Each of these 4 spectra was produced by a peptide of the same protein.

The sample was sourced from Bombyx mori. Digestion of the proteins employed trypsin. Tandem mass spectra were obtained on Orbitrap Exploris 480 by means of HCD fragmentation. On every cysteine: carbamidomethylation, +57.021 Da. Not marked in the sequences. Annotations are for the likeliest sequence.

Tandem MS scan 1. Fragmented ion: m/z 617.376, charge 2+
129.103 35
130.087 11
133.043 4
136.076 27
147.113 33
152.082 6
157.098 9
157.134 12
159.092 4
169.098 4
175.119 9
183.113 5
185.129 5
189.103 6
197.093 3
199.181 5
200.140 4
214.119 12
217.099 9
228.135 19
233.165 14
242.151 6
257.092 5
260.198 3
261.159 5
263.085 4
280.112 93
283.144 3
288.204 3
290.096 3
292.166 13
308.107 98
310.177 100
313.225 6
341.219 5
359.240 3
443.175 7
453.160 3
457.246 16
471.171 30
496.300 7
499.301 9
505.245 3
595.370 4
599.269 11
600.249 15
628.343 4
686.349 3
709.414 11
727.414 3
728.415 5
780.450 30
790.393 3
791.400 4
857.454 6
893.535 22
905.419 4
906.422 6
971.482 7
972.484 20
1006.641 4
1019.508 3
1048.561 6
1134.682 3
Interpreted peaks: y1 at 175.119; y2 at 288.204; y3 at 359.240; y4 at 496.300; y5 at 595.370; y6 at 709.414; y7 at 780.450; y8 at 893.535; y11 at 1134.682; b2 at 157.098; b3 at 228.135; b4 at 341.219; a2 at 129.103; a3 at 200.140; a4 at 313.225
Candidates:
#1 VGALLANVHALR | almost certain
Another precursor seems to contribute: FLDEVEPQVR [z=2] - b2 at 261.159; y4 at 499.301; y5 at 628.343; y6 at 727.414; y8 at 971.482

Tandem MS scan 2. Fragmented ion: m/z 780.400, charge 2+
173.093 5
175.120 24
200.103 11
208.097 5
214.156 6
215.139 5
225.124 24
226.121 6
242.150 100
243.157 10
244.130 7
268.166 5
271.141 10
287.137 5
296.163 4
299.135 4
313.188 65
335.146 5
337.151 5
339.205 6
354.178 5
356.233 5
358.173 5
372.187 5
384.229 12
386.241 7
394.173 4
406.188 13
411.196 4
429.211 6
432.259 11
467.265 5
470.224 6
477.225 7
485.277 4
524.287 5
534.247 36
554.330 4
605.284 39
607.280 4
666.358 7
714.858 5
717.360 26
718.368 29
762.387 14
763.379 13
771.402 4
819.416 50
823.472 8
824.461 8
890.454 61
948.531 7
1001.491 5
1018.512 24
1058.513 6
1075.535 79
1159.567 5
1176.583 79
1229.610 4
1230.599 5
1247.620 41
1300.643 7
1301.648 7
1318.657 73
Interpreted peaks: y1 at 175.120; y3 at 406.188; y4 at 477.225; y5 at 534.247; y6 at 605.284; y7 at 718.368; y8 at 819.416; y9 at 890.454; y10 at 1018.512; y11 at 1075.535; y12 at 1176.583; y13 at 1247.620; y14 at 1318.657; b2 at 242.150; b3 at 313.188; b4 at 384.229; b5 at 485.277; y10-NH3 at 1001.491; y11-NH3 at 1058.513; y13-H2O at 1229.610; y13-NH3 at 1230.599; y14-H2O at 1300.643; y15-H2O++ at 714.858; b2-NH3 at 225.124; b3-NH3 at 296.163; b5-H2O at 467.265; b6-H2O at 524.287; a2 at 214.156; a4 at 356.233; p-H2O++ at 771.402; int(AT) at 173.093; int(QA) at 200.103; int(TL) at 215.139; int(AAT-H2O) at 226.121; int(AAT) at 244.130; int(QAA) at 271.141; int(TGQ) at 287.137; int(ATGQ) at 358.173; int(QAAT) at 372.187; y14-H2O 13C at 1301.648
Candidates:
#1 LQAATGQATLAGAACR | almost certain

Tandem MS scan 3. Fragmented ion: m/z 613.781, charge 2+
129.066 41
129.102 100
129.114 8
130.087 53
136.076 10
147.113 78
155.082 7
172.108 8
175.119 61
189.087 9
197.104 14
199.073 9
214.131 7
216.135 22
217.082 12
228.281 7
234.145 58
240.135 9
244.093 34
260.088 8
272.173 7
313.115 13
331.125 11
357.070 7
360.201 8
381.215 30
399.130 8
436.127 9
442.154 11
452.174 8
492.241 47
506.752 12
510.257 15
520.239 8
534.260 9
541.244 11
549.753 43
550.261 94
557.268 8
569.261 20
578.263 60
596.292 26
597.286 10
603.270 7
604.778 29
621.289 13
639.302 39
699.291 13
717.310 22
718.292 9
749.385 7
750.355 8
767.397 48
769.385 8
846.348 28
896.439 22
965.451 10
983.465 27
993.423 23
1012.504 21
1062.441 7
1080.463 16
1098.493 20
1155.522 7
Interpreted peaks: y1 at 147.113; y2 at 234.145; y3 at 381.215; y4 at 510.257; y5 at 639.302; y6 at 767.397; y7 at 896.439; y8 at 983.465; y8++ at 492.241; y9 at 1098.493; y9++ at 549.753; y10 at 1155.522; y10++ at 578.263; b2 at 129.066; b3 at 244.093; b4 at 331.125; b7 at 717.310; b8 at 846.348; b9 at 993.423; b10 at 1080.463; y1-H2O at 129.102; y1-NH3 at 130.087; y2-H2O at 216.135; y5-H2O at 621.289; y6-H2O at 749.385; y8-H2O at 965.451; y9-NH3++ at 541.244; y10-H2O++ at 569.261; b4-H2O at 313.115; b5-H2O at 442.154; b7-H2O at 699.291; b10-H2O at 1062.441; p-H2O++ at 604.778; int(SE-CO) at 189.087; int(SE-H2O) at 199.073; int(SE) at 217.082; int(GDS) at 260.088; int(KEEF) at 534.260
Candidates:
#1 AGDSEKEEFSK | almost certain

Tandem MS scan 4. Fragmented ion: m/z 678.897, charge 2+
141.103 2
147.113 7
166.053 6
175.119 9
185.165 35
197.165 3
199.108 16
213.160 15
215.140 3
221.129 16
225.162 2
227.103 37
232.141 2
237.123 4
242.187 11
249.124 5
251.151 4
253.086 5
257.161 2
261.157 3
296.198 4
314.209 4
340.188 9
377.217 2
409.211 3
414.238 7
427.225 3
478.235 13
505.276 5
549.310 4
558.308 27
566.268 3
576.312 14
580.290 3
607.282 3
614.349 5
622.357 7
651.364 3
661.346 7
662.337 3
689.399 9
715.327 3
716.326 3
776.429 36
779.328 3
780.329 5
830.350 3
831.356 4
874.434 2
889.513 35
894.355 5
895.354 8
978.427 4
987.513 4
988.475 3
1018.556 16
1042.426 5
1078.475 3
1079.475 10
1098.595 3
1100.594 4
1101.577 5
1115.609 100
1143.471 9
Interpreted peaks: y1 at 175.119; y3 at 377.217; y4 at 505.276; y5 at 576.312; y6 at 689.399; y7 at 776.429; y8 at 889.513; y9 at 1018.556; y10 at 1115.609; y10++ at 558.308; y11++ at 622.357; b2 at 242.187; b2-NH3 at 225.162; int(PE-CO) at 199.108; int(PE) at 227.103; int(PEI) at 340.188; int(LAQT) at 414.238
Candidates:
#1 LKPEISLAQTTR | almost certain
Another precursor seems to contribute: VITFDGDEPM(+15.99)SK [z=2] - y1 at 147.113; b2 at 213.160; b3 at 314.209; y4 at 478.235; y5 at 607.282; y7 at 779.328; y8 at 894.355

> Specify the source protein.
Dynactin subunit 2 (101735731, A0A8R1WKY0).

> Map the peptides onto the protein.
AGDSEKEEFSK (120-130), LKPEISLAQTTR (182-193), LQAATGQATLAGAACR (219-234), VGALLANVHALR (254-265).

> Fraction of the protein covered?
51 out of 371 residues (14%).